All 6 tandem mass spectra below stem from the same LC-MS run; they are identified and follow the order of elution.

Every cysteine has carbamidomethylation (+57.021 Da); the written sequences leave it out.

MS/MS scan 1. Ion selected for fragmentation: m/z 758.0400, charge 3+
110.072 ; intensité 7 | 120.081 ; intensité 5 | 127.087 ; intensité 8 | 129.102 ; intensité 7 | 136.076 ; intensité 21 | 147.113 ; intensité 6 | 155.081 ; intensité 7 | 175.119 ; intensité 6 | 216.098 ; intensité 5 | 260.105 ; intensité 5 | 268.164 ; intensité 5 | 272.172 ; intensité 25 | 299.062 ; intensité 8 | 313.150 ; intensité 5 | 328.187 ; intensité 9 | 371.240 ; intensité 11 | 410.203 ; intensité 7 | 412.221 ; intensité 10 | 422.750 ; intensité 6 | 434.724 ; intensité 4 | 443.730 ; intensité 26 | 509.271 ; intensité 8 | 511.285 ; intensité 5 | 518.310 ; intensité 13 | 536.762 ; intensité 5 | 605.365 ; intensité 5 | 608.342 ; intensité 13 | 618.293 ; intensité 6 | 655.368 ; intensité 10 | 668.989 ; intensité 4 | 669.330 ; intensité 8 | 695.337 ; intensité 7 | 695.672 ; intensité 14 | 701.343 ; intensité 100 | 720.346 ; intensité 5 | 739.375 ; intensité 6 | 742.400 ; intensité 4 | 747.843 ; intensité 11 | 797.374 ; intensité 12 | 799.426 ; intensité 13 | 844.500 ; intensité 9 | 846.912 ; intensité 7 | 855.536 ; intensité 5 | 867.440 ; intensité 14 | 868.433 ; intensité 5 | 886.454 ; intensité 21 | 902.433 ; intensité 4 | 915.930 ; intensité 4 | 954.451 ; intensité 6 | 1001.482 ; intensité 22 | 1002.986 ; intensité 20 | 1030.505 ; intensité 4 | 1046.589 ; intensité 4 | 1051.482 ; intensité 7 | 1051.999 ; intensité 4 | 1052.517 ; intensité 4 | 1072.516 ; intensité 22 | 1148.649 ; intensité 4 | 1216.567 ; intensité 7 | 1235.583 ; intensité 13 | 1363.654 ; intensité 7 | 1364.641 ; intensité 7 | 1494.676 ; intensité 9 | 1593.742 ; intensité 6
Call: LGPPSQVVMQYADSGSHFVPR
Confidence: 99%
Mods: none
Formula: C101H154N28O30S
Precursor error: -5.5 ppm
From protein: Ataxin-1 (ATXN1, P54253)
Precursor neutral mass: 2271.098 Da
Peak identities: y1+ = 175.119, y2+ = 272.172, y3+ = 371.240, y4+ = 518.310, y5+ = 655.368, y5++ = 328.187, y6+ = 742.400, y7+ = 799.426, y8+ = 886.454, y8++ = 443.730, y9+ = 1001.482, y10+ = 1072.516, y10++ = 536.762, y11+ = 1235.583, y11++ = 618.293, y13+ = 1494.676, y13++ = 747.843, y14+ = 1593.742, y14++ = 797.374, y15++ = 846.912, y17++ = 954.451, y18++ = 1002.986, y18+++ = 668.989, y19+++ = 701.343, y20+++ = 720.346, b3+ = 268.164, y8-H2O++ = 434.724, y16-NH3++ = 902.433, int. GP-CO = 127.087, int. GP = 155.081, int. SQ = 216.098, int. MQ = 260.105, int. PSQ = 313.150, int. PPSQ = 410.203, int. PSQV = 412.221, int. PPSQV = 509.271, int. PSQVV = 511.285, int. PPSQVV = 608.342, Imm-H = 110.072, Imm-F = 120.081, Imm-Y = 136.076

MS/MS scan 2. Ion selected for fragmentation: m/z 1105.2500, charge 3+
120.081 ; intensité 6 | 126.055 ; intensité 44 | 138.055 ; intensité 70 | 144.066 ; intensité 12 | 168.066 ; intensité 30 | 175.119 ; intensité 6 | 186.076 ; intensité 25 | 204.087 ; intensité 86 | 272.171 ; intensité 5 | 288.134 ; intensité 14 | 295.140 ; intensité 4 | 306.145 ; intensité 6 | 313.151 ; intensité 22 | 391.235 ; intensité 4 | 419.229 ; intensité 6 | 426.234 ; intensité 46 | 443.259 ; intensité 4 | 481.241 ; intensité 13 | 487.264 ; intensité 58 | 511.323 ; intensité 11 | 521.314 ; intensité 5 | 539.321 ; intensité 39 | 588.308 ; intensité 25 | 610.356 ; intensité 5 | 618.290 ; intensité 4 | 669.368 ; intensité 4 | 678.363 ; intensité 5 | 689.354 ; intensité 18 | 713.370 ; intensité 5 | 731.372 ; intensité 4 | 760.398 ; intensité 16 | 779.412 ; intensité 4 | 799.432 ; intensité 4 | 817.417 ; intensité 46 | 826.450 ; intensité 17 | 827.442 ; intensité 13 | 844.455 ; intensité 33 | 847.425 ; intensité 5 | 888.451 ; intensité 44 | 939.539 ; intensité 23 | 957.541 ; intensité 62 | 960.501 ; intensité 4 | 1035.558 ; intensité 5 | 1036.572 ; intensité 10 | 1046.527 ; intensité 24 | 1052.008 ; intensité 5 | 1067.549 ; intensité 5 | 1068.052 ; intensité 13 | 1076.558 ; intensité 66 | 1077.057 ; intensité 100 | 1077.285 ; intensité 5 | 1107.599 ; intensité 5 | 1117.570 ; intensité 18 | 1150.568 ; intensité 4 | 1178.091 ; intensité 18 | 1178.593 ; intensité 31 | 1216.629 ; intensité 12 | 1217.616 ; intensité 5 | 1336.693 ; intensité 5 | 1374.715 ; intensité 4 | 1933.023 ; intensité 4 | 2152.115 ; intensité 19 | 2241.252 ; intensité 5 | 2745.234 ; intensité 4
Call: [Acetyl]-YASFIPSQLIPPTANPVTSAVASAAGATTPSQR
Confidence: 90%
Mods: acetylation on the N-terminus
Formula: C147H233N39O48
Precursor error: +8.8 ppm
From protein: Ataxin-1 (ATXN1, P54253)
Precursor neutral mass: 3312.728 Da
Peak identities: y1+ = 175.119, y4+ = 487.264, y5+ = 588.308, y6+ = 689.354, y7+ = 760.398, y8+ = 817.417, y9+ = 888.451, y11+ = 1046.527, y12+ = 1117.570, y13+ = 1216.629, y15+ = 1374.715, y23+ = 2152.115, y23++ = 1076.558, y18-H2O++ = 827.442, y23-H2O++ = 1067.549, y23-NH3++ = 1068.052, y28-H2O++ = 1336.693, int. ASF-H2O = 288.134, int. PSQ-H2O = 295.140, int. ASF = 306.145, int. PSQ = 313.151, int. ASFI = 419.229, int. IPSQ = 426.234, int. PPTAN = 481.241, int. PSQLI = 539.321, Imm-F = 120.081, y23++ 13C = 1077.057

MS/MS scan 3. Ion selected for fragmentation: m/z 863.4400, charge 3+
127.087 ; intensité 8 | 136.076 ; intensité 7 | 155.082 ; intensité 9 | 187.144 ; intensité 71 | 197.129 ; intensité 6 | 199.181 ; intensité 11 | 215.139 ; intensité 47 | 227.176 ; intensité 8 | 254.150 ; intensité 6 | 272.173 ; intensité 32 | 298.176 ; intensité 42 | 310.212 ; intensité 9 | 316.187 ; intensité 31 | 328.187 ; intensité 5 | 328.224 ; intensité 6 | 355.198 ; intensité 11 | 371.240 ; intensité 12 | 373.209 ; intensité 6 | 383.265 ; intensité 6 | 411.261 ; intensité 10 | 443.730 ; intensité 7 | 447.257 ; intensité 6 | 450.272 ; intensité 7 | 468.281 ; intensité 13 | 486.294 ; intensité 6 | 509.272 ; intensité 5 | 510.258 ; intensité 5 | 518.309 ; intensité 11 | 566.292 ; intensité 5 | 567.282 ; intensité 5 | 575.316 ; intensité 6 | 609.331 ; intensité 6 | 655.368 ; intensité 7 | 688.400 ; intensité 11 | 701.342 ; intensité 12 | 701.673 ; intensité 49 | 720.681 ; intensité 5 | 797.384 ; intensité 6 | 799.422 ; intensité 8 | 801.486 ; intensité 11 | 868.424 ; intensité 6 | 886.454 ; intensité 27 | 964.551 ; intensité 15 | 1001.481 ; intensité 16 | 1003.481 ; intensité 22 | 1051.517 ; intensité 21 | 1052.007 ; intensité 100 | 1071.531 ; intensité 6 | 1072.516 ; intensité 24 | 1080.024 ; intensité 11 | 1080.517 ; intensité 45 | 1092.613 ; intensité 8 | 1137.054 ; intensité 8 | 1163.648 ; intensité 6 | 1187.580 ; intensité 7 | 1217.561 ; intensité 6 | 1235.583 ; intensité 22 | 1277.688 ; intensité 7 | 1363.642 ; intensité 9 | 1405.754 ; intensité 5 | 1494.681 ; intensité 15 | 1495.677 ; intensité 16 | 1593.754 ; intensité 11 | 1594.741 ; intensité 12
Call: TLTLGPPSQ[Deamidated]VVMQYADSGSHFVPR
Confidence: 85%
Mods: deamidation on Q9
Formula: C115H178N30O36S
Precursor error: +9.3 ppm
From protein: Ataxin-1 (ATXN1, P54253)
Precursor neutral mass: 2587.298 Da
Peak identities: y2+ = 272.173, y3+ = 371.240, y4+ = 518.309, y5+ = 655.368, y5++ = 328.187, y7+ = 799.422, y8+ = 886.454, y8++ = 443.730, y9+ = 1001.481, y10+ = 1072.516, y11+ = 1235.583, y12+ = 1363.642, y13+ = 1494.681, y14+ = 1593.754, y14++ = 797.384, y18++ = 1003.481, y19++ = 1052.007, y20++ = 1080.517, y21++ = 1137.054, y22++ = 1187.580, b2+ = 215.139, b3+ = 316.187, b5+ = 486.294, y11-H2O+ = 1217.561, b2-H2O+ = 197.129, b3-H2O+ = 298.176, b4-H2O+ = 411.261, b5-H2O+ = 468.281, a2+ = 187.144, int. GP-CO = 127.087, int. GP = 155.082, int. LTL-H2O = 310.212, int. LTL = 328.224, int. PPSQ[Deamidated]V = 510.258, Imm-Y = 136.076, y13+ 13C = 1495.677

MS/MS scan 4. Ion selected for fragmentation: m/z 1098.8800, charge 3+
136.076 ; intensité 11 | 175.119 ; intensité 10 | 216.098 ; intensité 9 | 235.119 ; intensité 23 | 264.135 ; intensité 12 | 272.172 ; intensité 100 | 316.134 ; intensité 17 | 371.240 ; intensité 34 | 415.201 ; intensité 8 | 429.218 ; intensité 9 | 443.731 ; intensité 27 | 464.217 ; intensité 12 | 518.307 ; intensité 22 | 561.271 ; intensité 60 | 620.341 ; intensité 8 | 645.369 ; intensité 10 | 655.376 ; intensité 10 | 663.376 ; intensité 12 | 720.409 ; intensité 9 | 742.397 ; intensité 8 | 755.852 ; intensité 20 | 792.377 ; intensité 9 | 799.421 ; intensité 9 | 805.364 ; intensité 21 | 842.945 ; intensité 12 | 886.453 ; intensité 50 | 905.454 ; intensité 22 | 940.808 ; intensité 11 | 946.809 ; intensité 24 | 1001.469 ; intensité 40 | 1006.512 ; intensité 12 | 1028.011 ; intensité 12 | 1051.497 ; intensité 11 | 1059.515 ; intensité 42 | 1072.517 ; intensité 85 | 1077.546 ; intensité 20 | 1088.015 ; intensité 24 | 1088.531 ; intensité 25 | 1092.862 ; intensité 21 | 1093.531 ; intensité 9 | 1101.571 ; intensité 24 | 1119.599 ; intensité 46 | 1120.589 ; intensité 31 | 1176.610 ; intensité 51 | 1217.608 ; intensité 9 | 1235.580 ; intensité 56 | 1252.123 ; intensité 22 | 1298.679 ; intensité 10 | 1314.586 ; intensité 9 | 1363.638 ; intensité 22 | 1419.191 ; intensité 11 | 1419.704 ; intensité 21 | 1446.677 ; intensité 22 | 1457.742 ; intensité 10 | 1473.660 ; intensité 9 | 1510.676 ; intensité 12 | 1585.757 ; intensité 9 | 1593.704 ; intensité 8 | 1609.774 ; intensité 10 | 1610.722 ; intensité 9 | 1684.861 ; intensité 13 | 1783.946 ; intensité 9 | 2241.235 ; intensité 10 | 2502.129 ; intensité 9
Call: QTMIPHTLTLGPPSQVVMQYADSGSHFVPR
Confidence: 90%
Mods: none
Formula: C146H228N40O43S2
Precursor error: -4.4 ppm
From protein: Ataxin-1 (ATXN1, P54253)
Precursor neutral mass: 3293.618 Da
Peak identities: y1+ = 175.119, y2+ = 272.172, y3+ = 371.240, y4+ = 518.307, y6+ = 742.397, y7+ = 799.421, y8+ = 886.453, y8++ = 443.731, y10+ = 1072.517, y11+ = 1235.580, y12+ = 1363.638, b7-NH3+ = 792.377, b8-NH3+ = 905.454, b11-NH3+ = 1176.610, b14-NH3+ = 1457.742, b16-NH3+ = 1684.861, b16-NH3++ = 842.945, b17-NH3+ = 1783.946, int. SQ = 216.098, int. PH = 235.119, Imm-Y = 136.076

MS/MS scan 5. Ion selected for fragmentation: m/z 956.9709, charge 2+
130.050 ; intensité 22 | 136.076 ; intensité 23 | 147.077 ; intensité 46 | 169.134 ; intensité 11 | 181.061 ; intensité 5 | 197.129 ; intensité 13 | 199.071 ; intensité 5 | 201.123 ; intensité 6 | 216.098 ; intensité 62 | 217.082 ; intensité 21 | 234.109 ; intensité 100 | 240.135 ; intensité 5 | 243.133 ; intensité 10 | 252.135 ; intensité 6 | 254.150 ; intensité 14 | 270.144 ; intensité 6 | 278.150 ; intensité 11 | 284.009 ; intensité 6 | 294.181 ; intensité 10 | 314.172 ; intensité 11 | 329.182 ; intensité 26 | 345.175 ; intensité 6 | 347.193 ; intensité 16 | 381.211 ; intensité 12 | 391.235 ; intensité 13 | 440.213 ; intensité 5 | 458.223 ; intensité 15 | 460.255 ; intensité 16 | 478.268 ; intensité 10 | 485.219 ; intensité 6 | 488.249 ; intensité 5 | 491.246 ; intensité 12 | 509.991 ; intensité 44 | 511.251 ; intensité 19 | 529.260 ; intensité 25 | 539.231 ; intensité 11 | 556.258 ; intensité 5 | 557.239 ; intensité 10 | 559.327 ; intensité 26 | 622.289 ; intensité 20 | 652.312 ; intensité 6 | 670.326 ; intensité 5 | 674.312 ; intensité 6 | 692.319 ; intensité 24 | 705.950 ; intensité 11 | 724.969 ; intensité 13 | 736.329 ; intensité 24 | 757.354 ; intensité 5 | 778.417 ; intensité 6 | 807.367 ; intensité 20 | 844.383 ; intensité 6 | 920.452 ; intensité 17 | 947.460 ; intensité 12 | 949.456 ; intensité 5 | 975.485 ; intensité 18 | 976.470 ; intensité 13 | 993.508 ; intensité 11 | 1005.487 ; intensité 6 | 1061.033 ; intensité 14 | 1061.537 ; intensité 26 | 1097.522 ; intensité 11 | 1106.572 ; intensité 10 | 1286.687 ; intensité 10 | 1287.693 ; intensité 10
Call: SQLEAYSTLLANMGSLSQ
Confidence: 99%
Mods: none
Formula: C81H133N21O30S
Precursor error: +1.3 ppm
From protein: Ataxin-1 (ATXN1, P54253)
Precursor neutral mass: 1911.927 Da
Peak identities: y1+ = 147.077, y2+ = 234.109, y3+ = 347.193, y5+ = 491.246, y6+ = 622.289, y7+ = 736.329, y8+ = 807.367, y9+ = 920.452, b2+ = 216.098, b3+ = 329.182, b4+ = 458.223, b5+ = 529.260, b6+ = 692.319, b10+ = 1106.572, y1-NH3+ = 130.050, y2-NH3+ = 217.082, b2-NH3+ = 199.071, b4-H2O+ = 440.213, b5-H2O+ = 511.251, b6-H2O+ = 674.312, b9-H2O+ = 975.485, b9-NH3+ = 976.470, int. SL = 201.123, int. LE = 243.133, int. LEA = 314.172, int. GSLS = 345.175, Imm-Y = 136.076

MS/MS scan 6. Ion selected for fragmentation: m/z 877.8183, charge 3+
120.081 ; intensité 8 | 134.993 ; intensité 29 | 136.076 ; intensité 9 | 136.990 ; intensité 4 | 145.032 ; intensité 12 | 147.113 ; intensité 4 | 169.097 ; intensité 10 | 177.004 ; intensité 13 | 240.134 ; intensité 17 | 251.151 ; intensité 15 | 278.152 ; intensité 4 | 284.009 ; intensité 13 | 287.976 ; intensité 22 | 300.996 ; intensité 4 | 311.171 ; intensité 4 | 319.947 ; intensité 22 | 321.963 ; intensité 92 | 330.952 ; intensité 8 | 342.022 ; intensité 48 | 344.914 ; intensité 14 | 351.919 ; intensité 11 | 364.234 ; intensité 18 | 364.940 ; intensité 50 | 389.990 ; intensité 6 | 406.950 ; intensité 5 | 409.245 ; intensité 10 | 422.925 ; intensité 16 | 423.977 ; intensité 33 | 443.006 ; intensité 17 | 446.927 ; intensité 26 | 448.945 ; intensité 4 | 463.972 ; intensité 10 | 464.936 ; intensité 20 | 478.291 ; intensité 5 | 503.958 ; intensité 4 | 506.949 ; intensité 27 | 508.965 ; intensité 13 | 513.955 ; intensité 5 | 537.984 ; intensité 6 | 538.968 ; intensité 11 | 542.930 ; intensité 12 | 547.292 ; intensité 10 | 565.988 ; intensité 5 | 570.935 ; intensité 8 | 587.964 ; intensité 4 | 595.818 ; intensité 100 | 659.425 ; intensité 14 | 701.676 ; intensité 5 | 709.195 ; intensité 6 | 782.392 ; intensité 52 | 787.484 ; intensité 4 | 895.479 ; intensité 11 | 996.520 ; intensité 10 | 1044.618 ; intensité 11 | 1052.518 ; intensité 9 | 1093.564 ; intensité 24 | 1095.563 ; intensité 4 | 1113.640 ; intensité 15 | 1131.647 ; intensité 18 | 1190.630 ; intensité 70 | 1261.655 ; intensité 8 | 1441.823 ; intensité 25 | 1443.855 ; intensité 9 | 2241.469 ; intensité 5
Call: IHLPVVQSVASPAAAPPTLPPYFMK
Confidence: 99%
Mods: none
Formula: C125H195N29O31S
Precursor error: +1.4 ppm
From protein: Ataxin-1 (ATXN1, P54253)
Precursor neutral mass: 2630.433 Da
Peak identities: y1+ = 147.113, y2+ = 278.152, y6+ = 782.392, y7+ = 895.479, y8+ = 996.520, y9+ = 1093.564, y9++ = 547.292, y10+ = 1190.630, y10++ = 595.818, y11+ = 1261.655, b2+ = 251.151, b3+ = 364.234, b6+ = 659.425, b7+ = 787.484, b10+ = 1044.618, b11+ = 1131.647, b15+ = 1441.823, b9-H2O++ = 478.291, b11-H2O+ = 1113.640, int. PAA = 240.134, int. PAAA = 311.171, int. PPTL = 409.245, Imm-F = 120.081, Imm-Y = 136.076

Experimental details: The origin of the sample is Homo sapiens. The fragmentation method was HCD.